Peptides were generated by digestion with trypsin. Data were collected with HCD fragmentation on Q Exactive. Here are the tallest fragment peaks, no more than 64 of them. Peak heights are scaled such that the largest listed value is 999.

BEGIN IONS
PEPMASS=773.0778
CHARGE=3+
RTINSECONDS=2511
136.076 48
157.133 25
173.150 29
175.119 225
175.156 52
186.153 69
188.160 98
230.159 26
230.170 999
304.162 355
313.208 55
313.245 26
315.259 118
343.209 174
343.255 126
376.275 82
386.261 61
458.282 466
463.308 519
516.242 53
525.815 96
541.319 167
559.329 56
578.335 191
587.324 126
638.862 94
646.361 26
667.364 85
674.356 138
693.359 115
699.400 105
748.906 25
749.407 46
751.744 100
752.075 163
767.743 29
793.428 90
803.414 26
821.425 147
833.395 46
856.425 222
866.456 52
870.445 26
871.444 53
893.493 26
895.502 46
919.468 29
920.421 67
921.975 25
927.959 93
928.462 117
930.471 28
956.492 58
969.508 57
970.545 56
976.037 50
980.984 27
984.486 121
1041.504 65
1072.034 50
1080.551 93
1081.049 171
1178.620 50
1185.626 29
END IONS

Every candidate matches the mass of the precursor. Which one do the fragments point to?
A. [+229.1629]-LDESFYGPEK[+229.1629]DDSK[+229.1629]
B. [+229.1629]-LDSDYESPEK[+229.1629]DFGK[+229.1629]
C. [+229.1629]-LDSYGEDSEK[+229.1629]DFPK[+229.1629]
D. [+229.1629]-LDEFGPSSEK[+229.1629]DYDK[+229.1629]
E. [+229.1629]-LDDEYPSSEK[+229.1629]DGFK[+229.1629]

[+229.1629]-LDESFYGPEK[+229.1629]DDSK[+229.1629], option A. Looking at matched b and y ions, we get 18 for A, 4 for B, 4 for C, 5 for D and 4 for E.

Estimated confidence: 99%
Marked peaks:
m/z 136.076: immonium Y
m/z 230.170: cleaved tag
m/z 315.259: a1
m/z 343.255: b1
m/z 376.275: y1
m/z 458.282: b2
m/z 463.308: y2
m/z 525.815: y5^2+
m/z 559.329: a3
m/z 578.335: y3
m/z 587.324: b3
m/z 638.862: y7^2+
m/z 646.361: a4
m/z 667.364: y8^2+
m/z 674.356: b4
m/z 693.359: y4
m/z 748.906: y9^2+
m/z 793.428: a5
m/z 803.414: b5-H2O
m/z 821.425: b5
m/z 870.445: b11^2+
m/z 927.959: b12^2+
m/z 928.462: b12^2+ iso1
m/z 930.471: y12^2+
m/z 956.492: a6
m/z 984.486: b6
m/z 1041.504: b7